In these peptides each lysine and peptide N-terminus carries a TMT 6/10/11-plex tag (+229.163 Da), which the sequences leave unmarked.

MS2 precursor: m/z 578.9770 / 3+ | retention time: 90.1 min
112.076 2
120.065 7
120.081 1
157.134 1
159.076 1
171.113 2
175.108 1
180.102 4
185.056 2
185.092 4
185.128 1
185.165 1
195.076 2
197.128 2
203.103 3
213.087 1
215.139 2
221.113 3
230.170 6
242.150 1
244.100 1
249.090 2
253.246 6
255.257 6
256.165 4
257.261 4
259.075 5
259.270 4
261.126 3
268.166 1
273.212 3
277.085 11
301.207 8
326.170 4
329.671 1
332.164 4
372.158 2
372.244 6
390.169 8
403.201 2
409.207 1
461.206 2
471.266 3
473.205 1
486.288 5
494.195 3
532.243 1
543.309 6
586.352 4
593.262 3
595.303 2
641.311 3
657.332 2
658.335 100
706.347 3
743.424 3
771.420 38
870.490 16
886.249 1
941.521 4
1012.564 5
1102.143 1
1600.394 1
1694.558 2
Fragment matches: 120.065 (y1); 221.113 (y2); 301.207 (b1); 372.244 (b2); 486.288 (b3); 543.309 (b4); 658.335 (b5); 771.420 (b6); 870.490 (b7); 941.521 (b8); 1012.564 (b9); 203.103 (y2-H2O); 641.311 (b5-NH3); 273.212 (a1); 743.424 (a6); 157.134 (int AI-CO); 171.113 (int VA); 185.128 (int AI); 197.128 (int LT-H2O); 215.139 (int LT); 242.150 (int VAA); 249.090 (int M[+15.9949]E-CO); 256.165 (int AAI); 259.075 (int M[+15.9949]E-H2O); 261.126 (int IM[+15.9949]); 277.085 (int M[+15.9949]E); 332.164 (int AIM[+15.9949]); 372.158 (int IM[+15.9949]E-H2O); 390.169 (int IM[+15.9949]E); 403.201 (int AAIM[+15.9949]); 461.206 (int AIM[+15.9949]E); 230.170 (tag ion)
Top hit: AANGDIVAAIM[+15.9949]ELTT (high, 99%)
Calculated monoisotopic mass: 1733.9072 Da | Mass error: +1.1 ppm | Bond coverage: 11 of 14 | Taxon: Pisum sativum

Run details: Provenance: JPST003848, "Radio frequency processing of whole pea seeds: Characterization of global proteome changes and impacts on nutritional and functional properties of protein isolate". Sample organism: Lathyrus oleraceus subsp. oleraceus. The digesting enzyme was trypsin. What were the spectra measured on? Q Exactive.